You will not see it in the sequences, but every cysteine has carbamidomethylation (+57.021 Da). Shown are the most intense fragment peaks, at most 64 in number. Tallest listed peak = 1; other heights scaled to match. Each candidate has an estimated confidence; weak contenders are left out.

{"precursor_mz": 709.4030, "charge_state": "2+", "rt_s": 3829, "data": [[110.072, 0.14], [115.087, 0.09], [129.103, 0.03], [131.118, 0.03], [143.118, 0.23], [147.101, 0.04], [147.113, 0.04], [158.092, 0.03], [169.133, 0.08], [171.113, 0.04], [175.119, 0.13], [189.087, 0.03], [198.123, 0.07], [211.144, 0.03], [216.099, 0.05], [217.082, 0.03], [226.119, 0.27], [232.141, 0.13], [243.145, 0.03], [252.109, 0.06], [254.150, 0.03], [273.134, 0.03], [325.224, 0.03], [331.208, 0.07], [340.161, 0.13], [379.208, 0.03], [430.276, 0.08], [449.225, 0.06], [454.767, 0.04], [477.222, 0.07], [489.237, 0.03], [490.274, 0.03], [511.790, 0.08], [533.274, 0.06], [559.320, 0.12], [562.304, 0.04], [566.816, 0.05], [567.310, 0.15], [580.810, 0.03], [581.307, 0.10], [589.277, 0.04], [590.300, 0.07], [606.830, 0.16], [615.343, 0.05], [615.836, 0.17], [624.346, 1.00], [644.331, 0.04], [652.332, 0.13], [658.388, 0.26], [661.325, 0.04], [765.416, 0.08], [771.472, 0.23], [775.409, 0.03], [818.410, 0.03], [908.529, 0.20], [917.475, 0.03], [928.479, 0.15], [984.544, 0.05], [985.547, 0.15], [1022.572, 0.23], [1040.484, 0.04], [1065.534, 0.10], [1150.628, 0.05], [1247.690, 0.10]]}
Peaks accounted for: 175.119 -> y1 +R | 232.141 -> y2 +G | 331.208 -> y3 +V | 430.276 -> y4 +V | 559.320 -> y5 +E | 658.388 -> y6 +V | 771.472 -> y7 +L | 908.529 -> y8 +H | 454.767 -> y8(2+) | 1022.572 -> y9 +N | 511.790 -> y9(2+) | 1150.628 -> y10 +Q | 1247.690 -> y11 +P | 624.346 -> y11(2+) | 171.113 -> b2 +GI | 158.092 -> y1-NH3 | 566.816 -> y10-H2O(2+) | 567.310 -> y10-NH3(2+) | 615.343 -> y11-H2O(2+) | 615.836 -> y11-NH3(2+) | 143.118 -> a2 | 198.123 -> internal PQ-CO | 211.144 -> internal IP | 226.119 -> internal PQ | 252.109 -> internal NH | 340.161 -> internal PQN | 477.222 -> internal PQNH | 590.300 -> internal PQNHL | 110.072 -> imm. H
Leading candidate: GIPQNHLVEVVGR
Assignment confidence: 99%
Competing matches: -
Monoisotopic mass: 1416.7837 Da
Share of listed intensity explained: 68%
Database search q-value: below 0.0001
Taxon: Chlamydomonas reinhardtii

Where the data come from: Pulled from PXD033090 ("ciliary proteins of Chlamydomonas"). organism=Chlamydomonas reinhardtii. Conditions of this sample: strain: 21gr (CC-1690, mt+); genotype: wild type; material: cilia. The peptides come from proteins digested with trypsin. These are HCD spectra acquired on Q Exactive HF.